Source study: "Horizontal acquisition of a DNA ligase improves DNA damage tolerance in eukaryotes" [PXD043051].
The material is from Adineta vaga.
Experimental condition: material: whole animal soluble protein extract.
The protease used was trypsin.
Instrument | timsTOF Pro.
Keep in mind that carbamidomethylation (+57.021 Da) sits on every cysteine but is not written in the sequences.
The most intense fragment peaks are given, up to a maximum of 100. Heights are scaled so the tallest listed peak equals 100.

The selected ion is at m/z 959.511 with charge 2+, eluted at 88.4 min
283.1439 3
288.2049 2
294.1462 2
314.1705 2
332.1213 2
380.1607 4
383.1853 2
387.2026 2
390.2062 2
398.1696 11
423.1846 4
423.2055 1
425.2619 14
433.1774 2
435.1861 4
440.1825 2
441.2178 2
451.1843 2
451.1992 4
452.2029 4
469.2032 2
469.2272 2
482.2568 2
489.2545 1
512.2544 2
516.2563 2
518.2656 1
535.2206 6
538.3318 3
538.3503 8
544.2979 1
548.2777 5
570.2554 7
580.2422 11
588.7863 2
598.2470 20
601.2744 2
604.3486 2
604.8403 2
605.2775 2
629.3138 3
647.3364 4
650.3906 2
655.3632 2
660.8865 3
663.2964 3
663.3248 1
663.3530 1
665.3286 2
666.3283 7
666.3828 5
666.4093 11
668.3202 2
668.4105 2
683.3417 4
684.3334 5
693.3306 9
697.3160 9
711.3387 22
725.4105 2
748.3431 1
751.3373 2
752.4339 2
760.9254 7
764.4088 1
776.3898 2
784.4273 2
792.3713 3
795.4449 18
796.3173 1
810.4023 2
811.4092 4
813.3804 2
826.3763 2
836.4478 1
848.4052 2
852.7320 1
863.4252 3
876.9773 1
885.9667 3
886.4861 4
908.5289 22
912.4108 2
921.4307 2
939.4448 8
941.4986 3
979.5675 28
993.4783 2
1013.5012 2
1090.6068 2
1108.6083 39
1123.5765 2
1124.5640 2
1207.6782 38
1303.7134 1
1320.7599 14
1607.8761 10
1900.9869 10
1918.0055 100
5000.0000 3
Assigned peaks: 283.1439 a2, 288.2049 y2, 314.1705 internal AEL, 380.1607 b3-H2O, 398.1696 b3, 425.2619 y3, 451.1843 internal YSAE, 451.1992 b4-H2O, 469.2032 b4, 538.3503 y4, 570.2554 a5, 580.2422 b5-H2O, 598.2470 b5, 604.3486 y10^2, 660.8865 y11^2, 666.4093 y5, 683.3417 a6, 693.3306 b6-H2O, 711.3387 b6, 725.4105 y12^2, 760.9254 y13^2, 795.4449 y6, 810.4023 b7, 876.9773 y15-H2O^2, 885.9667 y15^2, 908.5289 y7, 921.4307 b8-H2O, 939.4448 b8, 979.5675 y8, 1090.6068 y9-H2O, 1108.6083 y9, 1123.5765 b10, 1207.6782 y10, 1320.7599 y11, 1607.8761 y14, 1918.0055 precursor
Matches:
1) FYSAELVEALEQLHIR	very high, 99%
PTMs: none
Molecular formula: C88H136N22O26
Theoretical neutral mass: 1916.9996 Da
Intensity explained: 72%
Bonds covered: 14 of 15
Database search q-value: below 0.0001
Observed mass: 1917.007 Da
Order not shown by the fragments: I15-R16